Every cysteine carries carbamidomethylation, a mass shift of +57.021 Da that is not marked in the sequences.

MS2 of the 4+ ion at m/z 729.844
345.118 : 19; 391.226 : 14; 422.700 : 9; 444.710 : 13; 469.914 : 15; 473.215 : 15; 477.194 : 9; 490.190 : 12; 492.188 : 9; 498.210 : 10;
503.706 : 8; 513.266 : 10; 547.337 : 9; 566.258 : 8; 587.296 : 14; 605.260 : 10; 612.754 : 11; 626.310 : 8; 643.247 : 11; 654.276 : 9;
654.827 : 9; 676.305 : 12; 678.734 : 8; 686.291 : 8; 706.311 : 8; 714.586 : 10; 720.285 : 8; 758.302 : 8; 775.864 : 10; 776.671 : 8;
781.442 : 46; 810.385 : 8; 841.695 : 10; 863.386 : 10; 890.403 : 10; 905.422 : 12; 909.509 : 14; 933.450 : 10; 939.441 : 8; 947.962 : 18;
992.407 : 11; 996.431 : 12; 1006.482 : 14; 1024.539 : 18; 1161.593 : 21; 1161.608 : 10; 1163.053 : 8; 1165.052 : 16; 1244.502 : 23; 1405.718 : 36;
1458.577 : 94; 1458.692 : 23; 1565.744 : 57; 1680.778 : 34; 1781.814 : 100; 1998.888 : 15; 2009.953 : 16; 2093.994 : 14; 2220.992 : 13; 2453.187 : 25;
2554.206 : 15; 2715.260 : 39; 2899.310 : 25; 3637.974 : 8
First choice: TTCTKSQTNLTDCPFHDQPHLMRK (secure, 99%)
PTMs: only the fixed ones
Chemical formula: C121H194N38O40S3
Monoisotopic mass: 2915.3477 Da
Explained intensity: 45%
Bond coverage: 15 of 23
From protein: Cystatin-C (Cst3, P21460)
Residues the ladder does not order: S6-N9, P19-H20, L21-K24
Peaks accounted for: y14 (1781.814); y12 (1565.744); y6 (781.442); y11 (1405.718); y13 (1680.778); y20 (2453.187); y9 (1161.593); b3-H2O (345.118); y15²⁺ (947.962); y8 (1024.539); y21 (2554.206); y7 (909.509); y6²⁺ (391.226); y18-NH3 (2220.992); y22³⁺ (905.422); b12²⁺ (676.305); b8-H2O (890.403); y10²⁺ (654.827); y4 (547.337); y19²⁺ (1163.053); y15-NH3²⁺ (939.441)

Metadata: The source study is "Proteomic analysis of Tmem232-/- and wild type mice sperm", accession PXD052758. The biological source of the sample is Mus musculus. The sample: material: sperm from caudal epididymis; time: 8 weeks old; multiplexed genotypes: Tmem232 knockout and wild type. Digest: trypsin. Data were collected on timsTOF Pro. Fragment peaks have been charge-reduced to 1+ wherever their charge could be determined.